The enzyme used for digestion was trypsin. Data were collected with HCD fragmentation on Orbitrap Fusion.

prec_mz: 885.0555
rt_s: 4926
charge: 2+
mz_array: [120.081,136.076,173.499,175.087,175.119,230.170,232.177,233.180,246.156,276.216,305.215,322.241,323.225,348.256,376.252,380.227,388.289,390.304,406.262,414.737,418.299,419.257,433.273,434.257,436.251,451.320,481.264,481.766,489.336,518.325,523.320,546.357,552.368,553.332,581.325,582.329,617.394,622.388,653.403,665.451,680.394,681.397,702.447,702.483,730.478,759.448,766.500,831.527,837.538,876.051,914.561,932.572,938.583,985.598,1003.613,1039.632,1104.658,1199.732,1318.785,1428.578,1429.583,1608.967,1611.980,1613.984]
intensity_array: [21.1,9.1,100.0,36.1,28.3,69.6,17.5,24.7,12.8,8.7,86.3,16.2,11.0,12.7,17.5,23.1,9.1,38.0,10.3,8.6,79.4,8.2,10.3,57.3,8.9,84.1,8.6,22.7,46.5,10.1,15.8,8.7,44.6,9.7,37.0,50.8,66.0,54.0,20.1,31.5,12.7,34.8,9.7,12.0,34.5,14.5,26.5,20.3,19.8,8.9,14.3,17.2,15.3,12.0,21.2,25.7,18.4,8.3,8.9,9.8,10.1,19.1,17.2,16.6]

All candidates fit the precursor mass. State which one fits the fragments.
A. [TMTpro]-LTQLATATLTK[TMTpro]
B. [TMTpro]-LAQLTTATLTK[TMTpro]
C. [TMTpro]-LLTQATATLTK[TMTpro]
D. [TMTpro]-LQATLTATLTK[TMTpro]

The answer is B, [TMTpro]-LAQLTTATLTK[TMTpro]. b and y ions that find a matching peak: 12 for A, 16 for B, 12 for C and 14 for D.

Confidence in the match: 99%
Annotated peaks:
y1+ 451.320
y2+ 552.368
y3+ 665.451
y4+ 766.500
y5+ 837.538
y6+ 938.583
y7+ 1039.632
b1+ 418.299
b2+ 489.336
b3+ 617.394
b4+ 730.478
b5+ 831.527
b6+ 932.572
b7+ 1003.613
b8+ 1104.658
b10+ 1318.785
b6-H2O+ 914.561
b7-H2O+ 985.598
b9-H2O+ 1199.732
a1+ 390.304
a4+ 702.483
parent-H2O++ 876.051
intact tag 305.215